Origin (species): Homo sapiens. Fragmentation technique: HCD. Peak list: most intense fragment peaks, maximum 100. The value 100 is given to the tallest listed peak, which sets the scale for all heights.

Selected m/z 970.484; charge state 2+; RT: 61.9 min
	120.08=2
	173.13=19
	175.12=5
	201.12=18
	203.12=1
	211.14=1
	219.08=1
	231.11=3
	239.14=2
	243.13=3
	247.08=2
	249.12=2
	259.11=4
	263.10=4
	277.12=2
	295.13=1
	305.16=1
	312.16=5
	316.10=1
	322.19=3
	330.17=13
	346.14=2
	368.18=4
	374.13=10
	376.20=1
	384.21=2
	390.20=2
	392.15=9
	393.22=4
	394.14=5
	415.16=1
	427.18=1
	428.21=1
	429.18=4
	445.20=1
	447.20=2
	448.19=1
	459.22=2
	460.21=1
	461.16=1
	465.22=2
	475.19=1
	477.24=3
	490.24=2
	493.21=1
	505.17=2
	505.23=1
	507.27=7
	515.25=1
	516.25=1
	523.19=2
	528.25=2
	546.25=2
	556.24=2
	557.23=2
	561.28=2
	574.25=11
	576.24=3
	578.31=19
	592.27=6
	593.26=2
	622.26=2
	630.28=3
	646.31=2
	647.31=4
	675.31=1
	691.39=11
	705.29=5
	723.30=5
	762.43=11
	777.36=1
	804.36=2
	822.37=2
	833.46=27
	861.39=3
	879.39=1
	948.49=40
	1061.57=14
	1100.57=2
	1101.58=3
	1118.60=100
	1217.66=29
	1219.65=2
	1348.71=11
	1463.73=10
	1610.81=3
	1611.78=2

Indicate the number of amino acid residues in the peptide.
18 residues long.

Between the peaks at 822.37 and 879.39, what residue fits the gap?
That is a gap of 57.02, so it matches glycine (G) (residue mass 57.02).

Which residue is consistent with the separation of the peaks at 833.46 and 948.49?
gap=115.03; residue=aspartate (D); residue mass=115.03

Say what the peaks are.
175.12 is y1 +R; 322.19 is y2 +F; 393.22 is y3 +A; 507.27 is y4 +N; 578.31 is y5 +A; 691.39 is y6 +I; 762.43 is y7 +A; 833.46 is y8 +A; 948.49 is y9 +D; 1061.57 is y10 +I; 1118.60 is y11 +G; 1217.66 is y12 +V; 1348.71 is y13 +M; 1463.73 is y14 +D; 1610.81 is y15 +F; 201.12 is b2 +SL; 330.17 is b3 +E; 477.24 is b4 +F; 723.30 is b6 +DM; 822.37 is b7 +V; 879.39 is b8 +G; 305.16 is y2-NH3; 376.20 is y3-NH3; 490.24 is y4-NH3; 561.28 is y5-NH3; 1101.58 is y11-NH3; 312.16 is b3-H2O; 459.22 is b4-H2O; 574.25 is b5-H2O; 705.29 is b6-H2O; 804.36 is b7-H2O; 861.39 is b8-H2O; 173.13 is a2; 219.08 is DM-CO internal; 243.13 is LE internal; 247.08 is DM internal; 249.12 is EF-CO internal; 259.11 is EF-H2O internal; 263.10 is FD internal; 277.12 is EF internal; 346.14 is DMV internal; 374.13 is EFD-H2O internal; 390.20 is LEF internal; 392.15 is EFD internal; 394.14 is FDM internal; 493.21 is FDMV internal; 505.23 is LEFD internal; 523.19 is EFDM internal; 120.08 is Imm-F

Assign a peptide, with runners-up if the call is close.
SLEFDMVGIDAAIANAFR
Match confidence: secure, 99%

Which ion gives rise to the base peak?
Assignment for m/z 1118.60: y11, i.e. the last 11 residues (GIDAAIANAFR), charge 1+.

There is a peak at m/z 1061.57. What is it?
The ion y10 gives the peak at m/z 1061.57; it corresponds to the last 10 residues (IDAAIANAFR), charge 1+.

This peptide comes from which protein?
DNA-directed RNA polymerases I and III subunit RPAC1 (POLR1C, O15160), residues 60 to 77.

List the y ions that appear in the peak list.
y1, y2, y3, y4, y5, y6, y7, y8, y9, y10, y11, y12, y13, y14 and y15.